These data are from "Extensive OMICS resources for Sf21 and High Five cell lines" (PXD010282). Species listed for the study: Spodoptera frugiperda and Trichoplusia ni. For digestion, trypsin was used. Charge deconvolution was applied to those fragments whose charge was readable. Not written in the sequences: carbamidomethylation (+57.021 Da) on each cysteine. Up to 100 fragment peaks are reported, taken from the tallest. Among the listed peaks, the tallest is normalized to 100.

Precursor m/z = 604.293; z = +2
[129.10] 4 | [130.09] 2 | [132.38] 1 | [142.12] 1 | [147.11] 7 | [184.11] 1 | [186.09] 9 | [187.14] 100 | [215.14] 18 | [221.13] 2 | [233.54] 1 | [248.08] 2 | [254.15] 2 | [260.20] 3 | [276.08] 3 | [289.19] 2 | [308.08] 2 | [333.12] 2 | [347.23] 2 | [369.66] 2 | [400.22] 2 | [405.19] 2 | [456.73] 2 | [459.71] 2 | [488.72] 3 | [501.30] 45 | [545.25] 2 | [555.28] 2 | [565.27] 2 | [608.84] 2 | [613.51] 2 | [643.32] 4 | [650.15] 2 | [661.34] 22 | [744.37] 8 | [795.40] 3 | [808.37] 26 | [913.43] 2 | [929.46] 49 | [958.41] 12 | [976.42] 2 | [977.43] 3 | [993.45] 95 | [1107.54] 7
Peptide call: TLGQM(+15.99)CPGSLK, 99%
Formula: C49H86N14O17S2; Theoretical neutral mass: 1206.5737 Da; Share of listed intensity explained: 88%; Bond coverage: 7 of 10; Source protein: 3-hydroxyisobutyryl-CoA hydrolase, mitochondrial (LOC113501448, A0A7E5WCM0); Position in protein: 273-283; Species: Trichoplusia ni; Observed mass: 1206.571 Da
Matched peaks:
147.11	y1
260.20	y2
347.23	y3
501.30	y5
661.34	y6
808.37	y7
993.45	y9
215.14	b2
400.22	b4
129.10	y1-H2O
130.09	y1-NH3
643.32	y6-H2O
744.37	y7-CH4SO
459.71	y8-H2O++
929.46	y9-CH4SO
976.42	y9-NH3
488.72	y9-NH3++
254.15	b3-H2O
187.14	a2
186.09	internal-GQ
333.12	internal-GQM(+15.99)
977.43	y9-NH3 13C